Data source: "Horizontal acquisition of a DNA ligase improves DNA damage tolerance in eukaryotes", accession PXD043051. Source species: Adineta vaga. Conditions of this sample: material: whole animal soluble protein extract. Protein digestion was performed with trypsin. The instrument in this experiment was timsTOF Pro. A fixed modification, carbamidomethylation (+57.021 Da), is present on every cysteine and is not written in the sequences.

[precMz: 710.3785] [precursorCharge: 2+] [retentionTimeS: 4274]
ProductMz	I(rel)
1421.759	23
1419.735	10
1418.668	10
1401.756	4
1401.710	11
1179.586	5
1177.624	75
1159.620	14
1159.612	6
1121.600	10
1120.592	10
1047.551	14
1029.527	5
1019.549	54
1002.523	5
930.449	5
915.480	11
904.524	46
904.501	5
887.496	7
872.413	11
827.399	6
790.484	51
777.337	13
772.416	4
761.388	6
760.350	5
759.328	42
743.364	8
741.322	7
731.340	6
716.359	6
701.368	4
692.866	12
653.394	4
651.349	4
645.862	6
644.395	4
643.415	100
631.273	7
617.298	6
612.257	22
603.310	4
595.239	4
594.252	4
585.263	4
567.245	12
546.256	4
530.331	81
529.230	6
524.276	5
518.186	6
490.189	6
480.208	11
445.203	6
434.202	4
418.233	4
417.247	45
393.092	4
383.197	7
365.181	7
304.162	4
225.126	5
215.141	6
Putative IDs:
1. ELGTDNFIIIER (0.99)
Modified residues: none
Elemental formula: C63H102N16O21
Theoretical neutral mass: 1418.7405 Da
Precursor mass error: +1.3 ppm
Explained intensity: 63%
Cleavages seen: 9 of 11
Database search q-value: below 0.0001
Residues the ladder does not order: G3-T4, E11-R12
Ions assigned:
304.162,y2
417.247,y3
530.331,y4
643.415,y5
790.484,y6
904.524,y7
1019.549,y8
1177.624,y10
645.862,y11^2
777.337,b7
887.496,y7-NH3
1002.523,y8-NH3
1159.612,y10-H2O
225.126,b2-H2O
383.197,b4-H2O
759.328,b7-H2O
872.413,b8-H2O
215.141,a2
701.368,precursor-H2O^2